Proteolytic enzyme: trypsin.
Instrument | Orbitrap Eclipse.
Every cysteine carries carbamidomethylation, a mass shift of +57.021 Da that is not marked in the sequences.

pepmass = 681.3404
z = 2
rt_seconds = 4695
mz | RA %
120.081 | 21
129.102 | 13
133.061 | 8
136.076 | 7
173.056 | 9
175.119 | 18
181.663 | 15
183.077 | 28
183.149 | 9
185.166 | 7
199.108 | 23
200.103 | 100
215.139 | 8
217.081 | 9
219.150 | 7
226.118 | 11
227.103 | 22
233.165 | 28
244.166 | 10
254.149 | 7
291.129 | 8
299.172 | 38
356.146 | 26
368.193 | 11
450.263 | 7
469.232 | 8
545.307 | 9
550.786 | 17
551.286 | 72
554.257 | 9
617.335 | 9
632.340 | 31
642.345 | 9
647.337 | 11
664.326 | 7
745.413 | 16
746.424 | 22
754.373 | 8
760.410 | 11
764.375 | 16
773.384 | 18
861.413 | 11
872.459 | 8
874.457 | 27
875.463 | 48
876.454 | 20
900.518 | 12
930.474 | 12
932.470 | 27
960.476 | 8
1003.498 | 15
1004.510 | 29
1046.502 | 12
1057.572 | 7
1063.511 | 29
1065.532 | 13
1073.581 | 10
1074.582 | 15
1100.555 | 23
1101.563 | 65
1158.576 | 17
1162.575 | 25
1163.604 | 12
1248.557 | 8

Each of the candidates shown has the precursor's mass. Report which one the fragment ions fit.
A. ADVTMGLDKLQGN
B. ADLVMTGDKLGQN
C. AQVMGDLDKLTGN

The answer is C, AQVMGDLDKLTGN.

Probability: 0.99
Peak labels:
133.061: y1
291.129: y3
647.337: y6
932.470: y9
1063.511: y10
1162.575: y11
200.103: b2
299.172: b3
173.056: y2-NH3
183.077: b2-NH3